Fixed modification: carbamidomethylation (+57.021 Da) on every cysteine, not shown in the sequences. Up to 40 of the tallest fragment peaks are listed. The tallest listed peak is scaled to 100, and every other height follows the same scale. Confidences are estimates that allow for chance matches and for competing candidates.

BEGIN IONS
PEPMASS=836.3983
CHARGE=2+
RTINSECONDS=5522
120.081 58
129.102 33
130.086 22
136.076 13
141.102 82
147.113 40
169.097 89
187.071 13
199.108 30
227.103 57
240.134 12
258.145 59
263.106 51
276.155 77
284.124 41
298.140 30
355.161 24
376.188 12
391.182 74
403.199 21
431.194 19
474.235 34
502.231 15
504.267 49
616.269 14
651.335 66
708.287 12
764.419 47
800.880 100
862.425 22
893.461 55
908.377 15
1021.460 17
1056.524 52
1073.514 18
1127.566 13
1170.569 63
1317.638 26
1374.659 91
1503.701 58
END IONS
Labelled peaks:
imm. F	120.081
y1-H2O	129.102
y1-NH3	130.086
imm. Y	136.076
a2	141.102
y1	147.113
b2	169.097
int. EG	187.071
int. PE-CO	199.108
int. PE	227.103
y2-H2O	258.145
y2	276.155
int. PEG	284.124
b3	298.140
b4	355.161
int. FLD	376.188
y3	391.182
int. PEGF	431.194
a5	474.235
b5	502.231
y4	504.267
b6	616.269
y5	651.335
y6	764.419
y13++	800.880
y7	893.461
b8	908.377
b9	1021.460
y8	1056.524
y9	1170.569
y10	1317.638
y11	1374.659
y12	1503.701
Best candidate: APEGFNYELFLDEK
How sure: secure
PTMs: none
Molecular formula: C78H110N16O25
Calculated monoisotopic mass: 1670.7828 Da
Bonds covered: 13 of 13
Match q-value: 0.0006
From protein: Lysine--tRNA ligase (lysS, A0A9W6LQF1)
Position in protein: 282-295
Precursor neutral mass: 1670.782 Da

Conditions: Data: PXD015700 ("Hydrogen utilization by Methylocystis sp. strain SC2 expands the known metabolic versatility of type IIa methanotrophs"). Species: Methylocystis hydrogenophila. Conditions of this sample: strain: SC2; material: cells. The protein sample was treated with trypsin for digestion. Measurements were performed with Q Exactive as the instrument.